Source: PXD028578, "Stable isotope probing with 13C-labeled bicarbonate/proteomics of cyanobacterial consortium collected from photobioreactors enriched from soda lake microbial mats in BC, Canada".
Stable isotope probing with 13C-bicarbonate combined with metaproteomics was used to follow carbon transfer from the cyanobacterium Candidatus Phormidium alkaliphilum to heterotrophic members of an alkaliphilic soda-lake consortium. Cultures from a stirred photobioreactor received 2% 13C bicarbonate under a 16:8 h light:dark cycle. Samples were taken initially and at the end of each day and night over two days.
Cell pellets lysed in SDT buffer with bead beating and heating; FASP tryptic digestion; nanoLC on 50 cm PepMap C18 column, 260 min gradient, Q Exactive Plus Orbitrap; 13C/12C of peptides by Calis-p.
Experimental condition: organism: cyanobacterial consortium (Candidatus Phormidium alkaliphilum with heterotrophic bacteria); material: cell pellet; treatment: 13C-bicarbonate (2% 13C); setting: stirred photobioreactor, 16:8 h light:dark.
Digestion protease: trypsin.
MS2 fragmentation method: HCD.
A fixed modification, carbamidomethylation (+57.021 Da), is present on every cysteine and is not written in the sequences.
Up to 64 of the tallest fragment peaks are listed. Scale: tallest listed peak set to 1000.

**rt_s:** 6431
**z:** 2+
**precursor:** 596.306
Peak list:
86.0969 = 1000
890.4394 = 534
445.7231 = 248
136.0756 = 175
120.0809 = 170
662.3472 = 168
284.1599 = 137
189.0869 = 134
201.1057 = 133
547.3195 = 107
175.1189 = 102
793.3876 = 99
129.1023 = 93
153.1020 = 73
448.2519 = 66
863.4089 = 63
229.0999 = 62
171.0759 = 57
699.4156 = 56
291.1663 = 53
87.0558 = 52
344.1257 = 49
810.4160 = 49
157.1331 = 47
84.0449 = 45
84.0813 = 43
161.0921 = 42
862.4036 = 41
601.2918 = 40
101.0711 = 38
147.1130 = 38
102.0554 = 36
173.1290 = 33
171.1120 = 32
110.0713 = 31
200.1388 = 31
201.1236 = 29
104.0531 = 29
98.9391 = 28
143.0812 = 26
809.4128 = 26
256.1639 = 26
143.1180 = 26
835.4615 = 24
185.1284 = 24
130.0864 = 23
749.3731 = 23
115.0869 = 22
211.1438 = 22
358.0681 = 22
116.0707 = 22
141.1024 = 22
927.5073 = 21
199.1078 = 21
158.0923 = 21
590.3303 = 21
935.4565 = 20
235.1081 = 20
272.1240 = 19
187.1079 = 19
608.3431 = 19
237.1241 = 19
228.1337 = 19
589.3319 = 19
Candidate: TSIPMDVSVSR
Match probability: 99%
Elemental formula: C49H86N14O18S
Backbone bonds with an ion: 7 of 10
Precursor neutral mass: 1190.597 Da
Stretches of unproven order: T1-S2, S8-S10
Explained peaks:
ion	m/z
y1+	175.1189
y4+	448.2519
y5+	547.3195
y6+	662.3472
y7+	793.3876
y8+	890.4394
y8++	445.7231
b2+	189.0869
y1-NH3+	158.0923
b2-H2O+	171.0759
b3-H2O+	284.1599
a2+	161.0921
int(SI-CO)	173.1290
int(VS)	187.1079
int(PM-CO)	201.1057
int(SI)	201.1236
int(IP)	211.1438
int(PM)	229.0999
int(PMD)	344.1257
imm L/I	86.0969
imm M	104.0531